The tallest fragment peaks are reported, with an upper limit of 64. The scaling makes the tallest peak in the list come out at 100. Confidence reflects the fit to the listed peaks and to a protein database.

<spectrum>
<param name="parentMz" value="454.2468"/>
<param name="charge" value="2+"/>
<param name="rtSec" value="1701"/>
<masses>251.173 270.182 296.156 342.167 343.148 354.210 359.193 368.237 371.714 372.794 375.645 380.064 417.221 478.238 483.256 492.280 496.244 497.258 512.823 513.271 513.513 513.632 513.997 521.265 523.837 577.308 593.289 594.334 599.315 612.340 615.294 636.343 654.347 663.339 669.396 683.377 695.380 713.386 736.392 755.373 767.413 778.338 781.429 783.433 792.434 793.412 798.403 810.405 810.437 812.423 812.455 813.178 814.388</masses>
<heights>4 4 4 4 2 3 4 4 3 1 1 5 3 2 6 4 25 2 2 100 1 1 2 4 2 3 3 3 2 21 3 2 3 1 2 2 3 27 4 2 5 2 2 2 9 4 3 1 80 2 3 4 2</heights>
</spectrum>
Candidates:
1. PPTVPGSPR: very strong
Formula: C40H66N12O12; Mass error: -14.6 ppm; Intensity explained: 71%; Measured neutral mass: 906.479 Da; Termini: one end was not made by the enzyme; Order not shown by the fragments: G6-R9
What each peak is:
  513.271 y5
  810.437 y8
  713.386 y7
  496.244 y5-17
  612.340 y6
  792.434 y8-18
  793.412 y8-17
  492.280 b5
  296.156 b3
  594.334 y6-18
  695.380 y7-18

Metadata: Proteolytic enzyme: trypsin. Spectra were acquired on timsTOF Pro.